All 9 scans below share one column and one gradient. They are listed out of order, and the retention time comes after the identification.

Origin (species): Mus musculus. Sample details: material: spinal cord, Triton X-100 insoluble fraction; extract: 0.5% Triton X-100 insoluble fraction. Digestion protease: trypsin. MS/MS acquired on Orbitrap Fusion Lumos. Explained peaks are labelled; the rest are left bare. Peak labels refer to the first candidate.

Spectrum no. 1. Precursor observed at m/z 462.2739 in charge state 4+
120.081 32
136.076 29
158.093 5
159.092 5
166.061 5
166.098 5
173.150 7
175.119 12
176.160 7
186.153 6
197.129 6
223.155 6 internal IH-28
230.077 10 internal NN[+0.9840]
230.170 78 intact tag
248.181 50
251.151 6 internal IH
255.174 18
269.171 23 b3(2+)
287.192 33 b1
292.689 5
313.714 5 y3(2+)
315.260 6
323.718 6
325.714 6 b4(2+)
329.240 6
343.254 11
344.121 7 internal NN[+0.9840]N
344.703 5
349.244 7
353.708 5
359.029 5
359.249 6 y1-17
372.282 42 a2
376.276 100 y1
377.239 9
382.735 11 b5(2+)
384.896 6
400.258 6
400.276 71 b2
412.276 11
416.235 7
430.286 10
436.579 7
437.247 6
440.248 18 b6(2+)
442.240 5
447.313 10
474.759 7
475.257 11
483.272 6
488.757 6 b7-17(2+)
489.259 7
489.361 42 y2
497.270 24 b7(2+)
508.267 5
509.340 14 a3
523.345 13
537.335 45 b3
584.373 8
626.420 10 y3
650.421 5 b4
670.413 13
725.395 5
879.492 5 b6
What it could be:
1. [+229.1629]-GIHLNN[+0.9840]NLNHLK[+229.1629], probability 90%
2. [+229.1629]-GIHLN[+0.9840]NNLNHLK[+229.1629], probability 10%
Same sequence; the site is what is uncertain.
tR = 77.4 min

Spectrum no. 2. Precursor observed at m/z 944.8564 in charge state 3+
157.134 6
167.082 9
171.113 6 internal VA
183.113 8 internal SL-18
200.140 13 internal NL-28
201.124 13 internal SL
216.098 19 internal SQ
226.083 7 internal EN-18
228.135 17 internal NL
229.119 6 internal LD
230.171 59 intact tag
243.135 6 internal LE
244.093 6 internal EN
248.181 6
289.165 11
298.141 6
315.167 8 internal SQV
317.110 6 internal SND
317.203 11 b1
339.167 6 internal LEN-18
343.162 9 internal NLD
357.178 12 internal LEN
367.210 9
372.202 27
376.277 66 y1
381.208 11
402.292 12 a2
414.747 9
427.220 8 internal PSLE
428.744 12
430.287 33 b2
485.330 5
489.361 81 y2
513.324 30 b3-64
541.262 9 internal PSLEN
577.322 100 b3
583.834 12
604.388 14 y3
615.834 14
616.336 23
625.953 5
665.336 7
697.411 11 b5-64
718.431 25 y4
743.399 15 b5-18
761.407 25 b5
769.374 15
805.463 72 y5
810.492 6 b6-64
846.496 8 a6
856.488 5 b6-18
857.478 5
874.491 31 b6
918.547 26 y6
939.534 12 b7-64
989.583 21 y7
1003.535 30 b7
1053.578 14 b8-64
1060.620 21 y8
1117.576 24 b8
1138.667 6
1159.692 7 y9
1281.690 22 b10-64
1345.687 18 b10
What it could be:
1. [+229.1629]-SLM[+15.9949]PSLENLDLSQVAAISNDLK[+229.1629], probability 99%
tR = 125.9 min

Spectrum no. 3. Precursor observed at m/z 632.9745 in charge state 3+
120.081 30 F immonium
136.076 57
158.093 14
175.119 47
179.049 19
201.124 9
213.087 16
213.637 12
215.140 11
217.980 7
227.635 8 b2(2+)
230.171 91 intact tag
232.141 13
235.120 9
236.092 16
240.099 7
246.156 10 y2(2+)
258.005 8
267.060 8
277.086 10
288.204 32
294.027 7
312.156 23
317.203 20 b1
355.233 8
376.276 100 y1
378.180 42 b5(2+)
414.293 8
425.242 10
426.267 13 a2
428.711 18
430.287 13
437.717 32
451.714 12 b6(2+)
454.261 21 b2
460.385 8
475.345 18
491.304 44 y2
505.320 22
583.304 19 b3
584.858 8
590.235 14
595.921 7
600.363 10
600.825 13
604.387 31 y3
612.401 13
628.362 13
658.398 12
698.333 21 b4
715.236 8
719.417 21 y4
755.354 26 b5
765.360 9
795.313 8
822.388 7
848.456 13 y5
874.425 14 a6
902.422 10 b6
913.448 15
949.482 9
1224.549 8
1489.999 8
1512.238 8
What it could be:
1. [+229.1629]-SHEN[+0.9840]GFM[+15.9949]EDLDK[+229.1629], probability 99%
tR = 69.8 min

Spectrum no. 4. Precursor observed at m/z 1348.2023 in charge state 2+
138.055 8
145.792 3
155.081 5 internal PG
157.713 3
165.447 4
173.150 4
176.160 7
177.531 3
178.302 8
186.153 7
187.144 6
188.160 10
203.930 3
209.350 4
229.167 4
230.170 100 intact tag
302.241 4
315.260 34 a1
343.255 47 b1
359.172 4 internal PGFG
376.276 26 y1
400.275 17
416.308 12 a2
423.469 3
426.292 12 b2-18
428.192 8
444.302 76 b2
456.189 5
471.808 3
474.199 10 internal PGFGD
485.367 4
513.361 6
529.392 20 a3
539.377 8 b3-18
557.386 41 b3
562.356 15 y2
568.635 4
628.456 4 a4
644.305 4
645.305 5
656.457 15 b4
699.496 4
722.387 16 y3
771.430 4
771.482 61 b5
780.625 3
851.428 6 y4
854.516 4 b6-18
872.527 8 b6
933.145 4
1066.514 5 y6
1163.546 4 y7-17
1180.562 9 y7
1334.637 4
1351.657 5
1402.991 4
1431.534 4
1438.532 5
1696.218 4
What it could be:
1. [+229.1629]-LTIVDTPGFGDAVNNTEC[+57.0215]WK[+229.1629], probability 99%
tR = 115.3 min

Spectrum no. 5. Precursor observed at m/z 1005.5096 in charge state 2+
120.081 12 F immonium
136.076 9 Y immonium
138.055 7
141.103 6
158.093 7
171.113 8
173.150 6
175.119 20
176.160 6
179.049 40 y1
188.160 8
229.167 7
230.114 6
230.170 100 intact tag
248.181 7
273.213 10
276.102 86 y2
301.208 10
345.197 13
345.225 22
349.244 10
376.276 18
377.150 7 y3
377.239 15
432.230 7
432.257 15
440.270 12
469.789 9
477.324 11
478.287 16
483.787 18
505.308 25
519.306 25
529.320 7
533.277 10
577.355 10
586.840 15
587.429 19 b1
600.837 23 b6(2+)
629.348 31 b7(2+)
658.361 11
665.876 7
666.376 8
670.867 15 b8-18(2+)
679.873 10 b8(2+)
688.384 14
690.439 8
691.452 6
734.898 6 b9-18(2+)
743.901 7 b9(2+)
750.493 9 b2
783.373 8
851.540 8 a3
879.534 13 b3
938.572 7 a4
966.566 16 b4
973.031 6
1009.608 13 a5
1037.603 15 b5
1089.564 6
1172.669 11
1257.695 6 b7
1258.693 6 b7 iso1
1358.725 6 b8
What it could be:
1. [+229.1629]-K[+229.1629]YESAYGTQFTPC[+57.0215], probability 99%
tR = 81.5 min

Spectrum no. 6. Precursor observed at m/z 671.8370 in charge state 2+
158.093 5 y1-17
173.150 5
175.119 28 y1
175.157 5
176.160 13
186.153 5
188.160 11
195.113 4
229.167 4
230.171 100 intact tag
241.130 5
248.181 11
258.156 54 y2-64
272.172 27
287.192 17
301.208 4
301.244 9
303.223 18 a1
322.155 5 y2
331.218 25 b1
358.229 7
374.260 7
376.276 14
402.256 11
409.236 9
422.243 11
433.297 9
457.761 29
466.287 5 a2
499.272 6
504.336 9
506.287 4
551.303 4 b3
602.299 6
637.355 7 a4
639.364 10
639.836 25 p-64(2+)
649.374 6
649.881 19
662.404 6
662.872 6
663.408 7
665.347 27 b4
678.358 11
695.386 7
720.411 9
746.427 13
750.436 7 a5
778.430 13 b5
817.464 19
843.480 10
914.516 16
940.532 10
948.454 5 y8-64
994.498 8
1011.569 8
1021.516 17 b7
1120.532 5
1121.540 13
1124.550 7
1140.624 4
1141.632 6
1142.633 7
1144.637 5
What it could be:
1. [+229.1629]-TYGNIQDM[+15.9949]R, probability 99%
tR = 37.1 min

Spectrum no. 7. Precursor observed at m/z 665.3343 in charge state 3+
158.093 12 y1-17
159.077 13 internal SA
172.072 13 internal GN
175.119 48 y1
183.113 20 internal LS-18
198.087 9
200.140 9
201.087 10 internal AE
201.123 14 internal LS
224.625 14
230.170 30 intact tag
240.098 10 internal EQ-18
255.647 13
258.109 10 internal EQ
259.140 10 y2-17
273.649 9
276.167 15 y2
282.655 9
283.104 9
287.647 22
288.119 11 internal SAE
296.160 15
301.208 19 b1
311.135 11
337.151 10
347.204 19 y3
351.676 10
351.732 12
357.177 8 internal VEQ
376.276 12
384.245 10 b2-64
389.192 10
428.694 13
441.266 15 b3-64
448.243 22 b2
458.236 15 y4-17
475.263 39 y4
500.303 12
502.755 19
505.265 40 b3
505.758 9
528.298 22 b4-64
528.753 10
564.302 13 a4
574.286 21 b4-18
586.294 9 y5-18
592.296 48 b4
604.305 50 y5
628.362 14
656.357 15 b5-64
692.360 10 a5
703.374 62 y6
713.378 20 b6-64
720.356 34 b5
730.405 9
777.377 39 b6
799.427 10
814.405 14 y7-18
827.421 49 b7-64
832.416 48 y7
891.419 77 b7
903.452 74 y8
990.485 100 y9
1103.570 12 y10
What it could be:
1. [+229.1629]-AM[+15.9949]GSQGNLSAEVEQATR, probability 99%
tR = 68.0 min

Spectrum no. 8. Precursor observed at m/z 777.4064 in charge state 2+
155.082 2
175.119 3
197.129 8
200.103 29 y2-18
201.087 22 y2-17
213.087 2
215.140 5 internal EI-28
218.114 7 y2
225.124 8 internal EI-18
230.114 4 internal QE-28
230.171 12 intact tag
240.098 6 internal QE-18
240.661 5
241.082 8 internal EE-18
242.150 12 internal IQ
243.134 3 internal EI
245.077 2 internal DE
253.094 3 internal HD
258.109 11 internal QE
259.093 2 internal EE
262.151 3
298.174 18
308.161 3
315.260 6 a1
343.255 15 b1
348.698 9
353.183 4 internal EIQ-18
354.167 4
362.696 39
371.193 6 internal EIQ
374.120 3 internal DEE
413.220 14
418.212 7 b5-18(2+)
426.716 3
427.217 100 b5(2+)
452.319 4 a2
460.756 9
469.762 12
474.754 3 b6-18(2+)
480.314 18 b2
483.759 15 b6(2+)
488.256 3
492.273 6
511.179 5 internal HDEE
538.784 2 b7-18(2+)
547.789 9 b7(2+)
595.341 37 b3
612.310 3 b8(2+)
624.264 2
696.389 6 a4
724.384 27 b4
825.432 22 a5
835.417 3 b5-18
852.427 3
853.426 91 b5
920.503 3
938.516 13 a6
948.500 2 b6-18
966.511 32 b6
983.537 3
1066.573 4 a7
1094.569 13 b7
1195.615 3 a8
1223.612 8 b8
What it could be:
1. [+229.1629]-LHDEEIQELQA, probability 99%
tR = 81.0 min

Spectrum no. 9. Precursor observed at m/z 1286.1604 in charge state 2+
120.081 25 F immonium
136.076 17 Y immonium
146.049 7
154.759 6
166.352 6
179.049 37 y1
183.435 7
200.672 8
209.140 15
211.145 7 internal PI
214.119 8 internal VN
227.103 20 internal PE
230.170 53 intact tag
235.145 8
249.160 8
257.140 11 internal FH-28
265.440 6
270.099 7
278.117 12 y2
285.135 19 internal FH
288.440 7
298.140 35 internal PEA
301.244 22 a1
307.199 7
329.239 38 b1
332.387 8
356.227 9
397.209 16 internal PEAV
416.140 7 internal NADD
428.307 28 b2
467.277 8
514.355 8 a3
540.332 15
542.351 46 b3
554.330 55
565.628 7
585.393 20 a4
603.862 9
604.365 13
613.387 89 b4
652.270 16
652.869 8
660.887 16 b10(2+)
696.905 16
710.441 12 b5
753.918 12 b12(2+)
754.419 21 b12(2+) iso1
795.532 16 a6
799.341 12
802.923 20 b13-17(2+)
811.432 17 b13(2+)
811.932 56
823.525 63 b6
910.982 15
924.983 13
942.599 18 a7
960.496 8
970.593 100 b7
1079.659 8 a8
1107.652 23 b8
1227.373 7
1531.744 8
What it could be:
1. [+229.1629]-VVNAPIFHVNADDPEAVIYVC[+57.0215], probability 99%
tR = 119.0 min